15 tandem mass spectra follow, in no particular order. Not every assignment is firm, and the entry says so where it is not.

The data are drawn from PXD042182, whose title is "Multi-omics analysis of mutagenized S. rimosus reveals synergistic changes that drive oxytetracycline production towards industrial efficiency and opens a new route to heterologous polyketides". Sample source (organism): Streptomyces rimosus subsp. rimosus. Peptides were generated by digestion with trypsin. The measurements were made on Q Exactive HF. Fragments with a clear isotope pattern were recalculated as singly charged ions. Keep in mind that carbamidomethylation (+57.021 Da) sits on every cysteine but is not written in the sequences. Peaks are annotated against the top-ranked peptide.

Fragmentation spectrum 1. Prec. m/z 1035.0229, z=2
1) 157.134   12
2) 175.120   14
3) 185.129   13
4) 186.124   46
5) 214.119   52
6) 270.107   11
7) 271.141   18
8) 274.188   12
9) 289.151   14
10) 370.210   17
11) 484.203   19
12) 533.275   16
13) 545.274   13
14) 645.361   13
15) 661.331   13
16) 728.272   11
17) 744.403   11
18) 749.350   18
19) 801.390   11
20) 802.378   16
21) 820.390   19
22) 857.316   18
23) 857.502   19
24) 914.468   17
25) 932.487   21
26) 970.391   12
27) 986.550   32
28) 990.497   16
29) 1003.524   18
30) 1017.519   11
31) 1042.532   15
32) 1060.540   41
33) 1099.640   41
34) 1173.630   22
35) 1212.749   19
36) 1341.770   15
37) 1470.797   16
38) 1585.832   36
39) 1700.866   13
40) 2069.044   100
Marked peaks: nothing assigned
Potential peptides: no confident match
Measured neutral mass: 2068.031 Da

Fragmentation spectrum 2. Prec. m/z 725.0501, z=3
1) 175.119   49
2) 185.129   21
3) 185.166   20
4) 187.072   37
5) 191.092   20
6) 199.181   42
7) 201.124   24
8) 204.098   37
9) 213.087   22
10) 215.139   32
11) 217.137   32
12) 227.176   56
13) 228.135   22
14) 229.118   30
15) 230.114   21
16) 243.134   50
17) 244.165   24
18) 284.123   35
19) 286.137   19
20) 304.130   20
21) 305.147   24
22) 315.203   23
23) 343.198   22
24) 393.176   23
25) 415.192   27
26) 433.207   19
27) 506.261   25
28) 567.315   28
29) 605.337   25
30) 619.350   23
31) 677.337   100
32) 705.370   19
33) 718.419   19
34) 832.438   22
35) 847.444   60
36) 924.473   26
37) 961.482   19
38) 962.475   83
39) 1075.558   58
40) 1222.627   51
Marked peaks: nothing assigned
Potential peptides: unassigned
Measured neutral mass: 2172.128 Da

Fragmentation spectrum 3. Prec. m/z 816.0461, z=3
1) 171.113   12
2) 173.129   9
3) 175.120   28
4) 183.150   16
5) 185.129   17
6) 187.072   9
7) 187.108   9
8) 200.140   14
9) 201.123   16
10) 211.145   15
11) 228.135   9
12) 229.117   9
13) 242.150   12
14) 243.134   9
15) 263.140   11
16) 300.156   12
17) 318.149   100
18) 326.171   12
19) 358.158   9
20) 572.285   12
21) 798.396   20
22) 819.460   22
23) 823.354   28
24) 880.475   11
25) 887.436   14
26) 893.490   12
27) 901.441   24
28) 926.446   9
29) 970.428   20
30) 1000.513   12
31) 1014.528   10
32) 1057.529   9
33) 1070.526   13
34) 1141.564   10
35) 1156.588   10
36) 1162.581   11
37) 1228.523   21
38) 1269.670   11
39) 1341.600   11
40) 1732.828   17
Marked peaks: nothing assigned
Potential peptides: no reliable match
Measured neutral mass: 2445.116 Da

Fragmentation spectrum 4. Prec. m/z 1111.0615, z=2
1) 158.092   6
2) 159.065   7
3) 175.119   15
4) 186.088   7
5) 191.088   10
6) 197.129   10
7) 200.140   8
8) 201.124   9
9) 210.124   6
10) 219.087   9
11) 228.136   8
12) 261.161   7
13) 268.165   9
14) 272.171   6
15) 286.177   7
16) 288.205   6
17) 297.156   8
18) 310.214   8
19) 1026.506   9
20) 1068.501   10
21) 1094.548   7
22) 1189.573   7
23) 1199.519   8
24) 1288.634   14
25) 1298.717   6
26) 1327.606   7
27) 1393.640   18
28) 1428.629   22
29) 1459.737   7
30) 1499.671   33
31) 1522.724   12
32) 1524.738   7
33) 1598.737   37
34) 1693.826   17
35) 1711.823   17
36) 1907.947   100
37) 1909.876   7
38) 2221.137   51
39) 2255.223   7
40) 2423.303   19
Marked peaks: nothing assigned
Potential peptides: unassigned
Measured neutral mass: 2220.108 Da

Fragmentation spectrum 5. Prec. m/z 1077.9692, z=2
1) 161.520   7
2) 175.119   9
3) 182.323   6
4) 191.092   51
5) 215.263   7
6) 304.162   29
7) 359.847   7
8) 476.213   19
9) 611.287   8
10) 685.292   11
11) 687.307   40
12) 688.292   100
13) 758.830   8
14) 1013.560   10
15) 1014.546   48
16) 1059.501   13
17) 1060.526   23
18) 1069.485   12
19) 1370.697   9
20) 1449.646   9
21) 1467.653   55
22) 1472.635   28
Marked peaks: nothing assigned
Potential peptides: no reliable match
Measured neutral mass: 2153.924 Da

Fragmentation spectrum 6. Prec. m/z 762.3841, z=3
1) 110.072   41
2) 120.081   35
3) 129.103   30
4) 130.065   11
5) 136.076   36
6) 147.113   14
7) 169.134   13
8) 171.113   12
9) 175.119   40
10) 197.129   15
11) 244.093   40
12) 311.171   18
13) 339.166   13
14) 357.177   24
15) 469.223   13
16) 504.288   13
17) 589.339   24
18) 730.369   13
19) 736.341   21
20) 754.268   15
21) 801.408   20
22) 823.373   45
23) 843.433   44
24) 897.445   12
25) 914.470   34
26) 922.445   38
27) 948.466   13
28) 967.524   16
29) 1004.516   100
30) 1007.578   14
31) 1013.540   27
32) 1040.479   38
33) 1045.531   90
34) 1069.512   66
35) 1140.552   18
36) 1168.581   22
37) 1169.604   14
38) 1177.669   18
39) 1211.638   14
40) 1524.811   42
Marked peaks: nothing assigned
Potential peptides: no peptide assigned
Measured neutral mass: 2284.130 Da

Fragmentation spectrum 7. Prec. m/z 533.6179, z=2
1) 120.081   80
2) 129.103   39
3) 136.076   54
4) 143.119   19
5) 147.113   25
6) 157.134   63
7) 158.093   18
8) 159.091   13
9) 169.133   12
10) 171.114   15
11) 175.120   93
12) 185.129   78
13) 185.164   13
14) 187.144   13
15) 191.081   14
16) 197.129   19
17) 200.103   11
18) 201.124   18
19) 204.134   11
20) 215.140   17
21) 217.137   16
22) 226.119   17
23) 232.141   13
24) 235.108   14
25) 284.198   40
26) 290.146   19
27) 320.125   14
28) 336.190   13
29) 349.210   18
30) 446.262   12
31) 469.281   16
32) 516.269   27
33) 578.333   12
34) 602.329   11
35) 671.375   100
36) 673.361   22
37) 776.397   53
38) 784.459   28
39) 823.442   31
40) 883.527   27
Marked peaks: nothing assigned
Potential peptides: not identified
Measured neutral mass: 1065.221 Da

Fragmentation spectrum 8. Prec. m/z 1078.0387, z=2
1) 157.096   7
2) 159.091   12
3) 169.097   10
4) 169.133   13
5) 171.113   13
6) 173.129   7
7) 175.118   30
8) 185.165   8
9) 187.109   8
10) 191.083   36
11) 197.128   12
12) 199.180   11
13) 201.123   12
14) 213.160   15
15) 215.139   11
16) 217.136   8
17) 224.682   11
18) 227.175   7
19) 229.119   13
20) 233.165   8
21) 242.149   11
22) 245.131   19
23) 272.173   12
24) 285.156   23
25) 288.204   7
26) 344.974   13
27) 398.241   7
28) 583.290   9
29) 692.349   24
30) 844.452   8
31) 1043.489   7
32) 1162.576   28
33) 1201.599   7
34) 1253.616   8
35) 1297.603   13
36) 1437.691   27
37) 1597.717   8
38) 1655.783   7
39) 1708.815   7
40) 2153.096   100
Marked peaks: nothing assigned
Potential peptides: no confident match
Measured neutral mass: 2154.063 Da

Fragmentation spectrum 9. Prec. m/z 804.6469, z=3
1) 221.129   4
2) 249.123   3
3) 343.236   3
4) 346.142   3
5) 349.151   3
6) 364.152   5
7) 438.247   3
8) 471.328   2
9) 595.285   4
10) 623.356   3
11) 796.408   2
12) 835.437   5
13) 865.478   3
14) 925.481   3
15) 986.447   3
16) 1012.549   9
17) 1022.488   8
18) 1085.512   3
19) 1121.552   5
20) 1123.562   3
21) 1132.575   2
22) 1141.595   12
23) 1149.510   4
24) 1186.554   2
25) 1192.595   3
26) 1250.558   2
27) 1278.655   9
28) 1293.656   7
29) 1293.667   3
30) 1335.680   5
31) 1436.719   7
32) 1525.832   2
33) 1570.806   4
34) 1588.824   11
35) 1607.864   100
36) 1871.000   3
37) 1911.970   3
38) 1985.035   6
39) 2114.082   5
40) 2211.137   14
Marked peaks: nothing assigned
Potential peptides: no confident match
Measured neutral mass: 2410.919 Da

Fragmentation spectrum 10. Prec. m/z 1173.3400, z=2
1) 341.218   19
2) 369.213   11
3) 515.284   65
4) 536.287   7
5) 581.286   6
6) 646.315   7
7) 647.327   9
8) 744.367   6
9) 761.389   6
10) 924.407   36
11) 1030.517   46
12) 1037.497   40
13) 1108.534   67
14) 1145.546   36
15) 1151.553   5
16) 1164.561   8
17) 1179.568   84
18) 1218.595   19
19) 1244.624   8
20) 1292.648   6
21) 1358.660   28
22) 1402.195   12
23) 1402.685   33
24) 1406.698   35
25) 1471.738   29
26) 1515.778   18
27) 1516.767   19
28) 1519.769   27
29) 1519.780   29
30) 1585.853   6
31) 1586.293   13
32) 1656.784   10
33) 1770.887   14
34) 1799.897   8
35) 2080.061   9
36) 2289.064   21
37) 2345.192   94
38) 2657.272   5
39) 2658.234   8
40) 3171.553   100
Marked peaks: nothing assigned
Potential peptides: no reliable match
Measured neutral mass: 2344.665 Da

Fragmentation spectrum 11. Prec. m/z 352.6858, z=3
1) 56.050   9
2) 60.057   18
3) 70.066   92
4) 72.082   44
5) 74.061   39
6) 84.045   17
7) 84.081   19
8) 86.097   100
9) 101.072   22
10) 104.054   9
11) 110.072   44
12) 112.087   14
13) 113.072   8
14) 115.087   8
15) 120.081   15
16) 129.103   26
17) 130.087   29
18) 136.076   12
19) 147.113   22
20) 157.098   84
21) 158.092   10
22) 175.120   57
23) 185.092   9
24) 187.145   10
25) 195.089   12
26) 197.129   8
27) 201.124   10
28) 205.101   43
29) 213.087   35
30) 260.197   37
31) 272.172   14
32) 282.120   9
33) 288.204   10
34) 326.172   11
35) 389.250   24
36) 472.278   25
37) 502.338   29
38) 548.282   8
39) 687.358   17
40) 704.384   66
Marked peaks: nothing assigned
Potential peptides: not identified
Measured neutral mass: 1055.036 Da

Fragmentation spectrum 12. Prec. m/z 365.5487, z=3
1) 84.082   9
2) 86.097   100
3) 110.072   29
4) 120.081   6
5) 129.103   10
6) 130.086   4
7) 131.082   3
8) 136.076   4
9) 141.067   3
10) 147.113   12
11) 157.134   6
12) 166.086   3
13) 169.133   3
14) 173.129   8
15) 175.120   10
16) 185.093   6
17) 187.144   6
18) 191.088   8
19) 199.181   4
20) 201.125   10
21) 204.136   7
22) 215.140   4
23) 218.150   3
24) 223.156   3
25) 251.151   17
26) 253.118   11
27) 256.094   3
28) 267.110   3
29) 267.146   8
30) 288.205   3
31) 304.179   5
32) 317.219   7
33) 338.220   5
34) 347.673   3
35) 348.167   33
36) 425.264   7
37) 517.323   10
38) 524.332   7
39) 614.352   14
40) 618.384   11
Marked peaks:
- y1, 175.12
- y2, 288.21
- y3, 425.26
- y4, 524.33
- a2, 157.13
- imm L/I, 86.10
- imm H, 110.07
Potential peptides:
- LAGTDIVHLR	low, 60%
Measured neutral mass: 1093.624 Da

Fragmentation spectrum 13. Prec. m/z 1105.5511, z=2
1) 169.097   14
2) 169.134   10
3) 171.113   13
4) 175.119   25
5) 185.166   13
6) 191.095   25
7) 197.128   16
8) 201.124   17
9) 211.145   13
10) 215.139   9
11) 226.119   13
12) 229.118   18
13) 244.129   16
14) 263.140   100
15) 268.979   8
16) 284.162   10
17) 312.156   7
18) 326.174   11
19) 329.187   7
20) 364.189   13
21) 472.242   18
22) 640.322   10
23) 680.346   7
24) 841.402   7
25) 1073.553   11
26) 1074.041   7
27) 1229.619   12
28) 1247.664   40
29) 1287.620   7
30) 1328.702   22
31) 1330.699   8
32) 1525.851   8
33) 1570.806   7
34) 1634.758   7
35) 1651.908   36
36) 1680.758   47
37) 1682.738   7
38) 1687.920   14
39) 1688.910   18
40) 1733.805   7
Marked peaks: nothing assigned
Potential peptides: unassigned
Measured neutral mass: 2209.088 Da

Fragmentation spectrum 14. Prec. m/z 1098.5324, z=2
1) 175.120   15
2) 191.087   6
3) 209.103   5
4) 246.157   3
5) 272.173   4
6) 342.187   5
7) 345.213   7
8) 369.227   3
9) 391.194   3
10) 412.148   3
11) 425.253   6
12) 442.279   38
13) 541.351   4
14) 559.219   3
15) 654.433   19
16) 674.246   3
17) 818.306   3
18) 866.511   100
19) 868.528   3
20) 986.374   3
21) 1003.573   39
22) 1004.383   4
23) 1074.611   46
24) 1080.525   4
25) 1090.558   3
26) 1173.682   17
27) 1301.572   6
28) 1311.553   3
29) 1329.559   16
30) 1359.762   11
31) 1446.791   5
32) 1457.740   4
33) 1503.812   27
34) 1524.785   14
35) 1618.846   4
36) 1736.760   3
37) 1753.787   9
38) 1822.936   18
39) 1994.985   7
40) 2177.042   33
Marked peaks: nothing assigned
Potential peptides: unidentified
Measured neutral mass: 2195.050 Da

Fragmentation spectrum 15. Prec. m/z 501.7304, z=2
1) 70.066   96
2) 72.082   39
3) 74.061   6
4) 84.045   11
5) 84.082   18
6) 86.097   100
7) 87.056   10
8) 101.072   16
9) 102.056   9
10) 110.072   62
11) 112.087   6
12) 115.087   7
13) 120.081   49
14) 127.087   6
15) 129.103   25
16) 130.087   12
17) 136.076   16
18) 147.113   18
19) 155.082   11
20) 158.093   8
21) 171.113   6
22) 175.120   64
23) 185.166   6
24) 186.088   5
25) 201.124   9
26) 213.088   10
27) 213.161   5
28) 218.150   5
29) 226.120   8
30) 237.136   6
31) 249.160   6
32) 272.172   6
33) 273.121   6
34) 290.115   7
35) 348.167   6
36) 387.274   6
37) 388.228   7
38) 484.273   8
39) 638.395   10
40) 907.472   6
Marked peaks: nothing assigned
Potential peptides: none found
Measured neutral mass: 1001.446 Da